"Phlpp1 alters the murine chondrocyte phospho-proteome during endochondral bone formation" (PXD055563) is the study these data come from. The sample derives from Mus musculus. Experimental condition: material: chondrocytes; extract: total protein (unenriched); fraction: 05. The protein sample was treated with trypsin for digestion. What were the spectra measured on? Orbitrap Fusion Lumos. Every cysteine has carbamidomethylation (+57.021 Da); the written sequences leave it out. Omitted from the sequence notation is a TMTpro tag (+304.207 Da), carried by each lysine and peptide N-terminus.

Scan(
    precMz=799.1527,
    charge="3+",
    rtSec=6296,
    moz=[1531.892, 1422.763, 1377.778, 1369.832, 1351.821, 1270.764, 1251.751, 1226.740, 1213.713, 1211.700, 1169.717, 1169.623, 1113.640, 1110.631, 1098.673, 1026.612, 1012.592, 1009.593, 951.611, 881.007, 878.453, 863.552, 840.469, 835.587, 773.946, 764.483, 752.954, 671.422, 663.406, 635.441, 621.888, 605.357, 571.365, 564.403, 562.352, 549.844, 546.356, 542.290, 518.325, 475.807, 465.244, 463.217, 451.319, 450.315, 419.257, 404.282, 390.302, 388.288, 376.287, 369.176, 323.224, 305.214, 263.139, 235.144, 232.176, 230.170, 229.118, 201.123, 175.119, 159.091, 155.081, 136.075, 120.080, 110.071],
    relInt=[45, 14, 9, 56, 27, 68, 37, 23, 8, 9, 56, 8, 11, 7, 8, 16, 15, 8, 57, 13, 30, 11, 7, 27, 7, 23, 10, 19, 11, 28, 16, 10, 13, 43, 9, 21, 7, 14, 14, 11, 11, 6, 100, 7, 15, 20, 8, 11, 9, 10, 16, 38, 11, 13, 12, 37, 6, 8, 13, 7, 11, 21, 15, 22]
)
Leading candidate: VKDFATVYVEAIK
Certainty: firm
Close rivals: nothing close
Mods: only the fixed ones | Chemical formula: C94[13C]21H186N18[15N]6O29 | Theoretical neutral mass: 2394.4344 Da | Intensity explained: 57% | Bond coverage: 11 of 12 | Protein: Apolipoprotein A-I (APOA1, P15497) | Protein positions: 34-46
Annotated peaks: {"F immonium": 120.080, "Y immonium": 136.075, "internal TV": 201.123, "internal VE": 229.118, "internal VY-CO": 235.144, "internal VY": 263.139, "cleaved tag": 305.214, "a1+": 376.287, "b1+": 404.282, "y1+": 451.319, "internal YVEA": 463.217, "b4++": 549.844, "y2+": 564.403, "y8-NH3++": 605.357, "y3+": 635.441, "y4+": 764.483, "y5+": 863.552, "b10++": 881.007, "b3+": 951.611, "y6-NH3+": 1009.593, "y6+": 1026.612, "b4+": 1098.673, "b5+": 1169.717, "y8+": 1226.740, "b6+": 1270.764, "b7-H2O+": 1351.821, "b7+": 1369.832}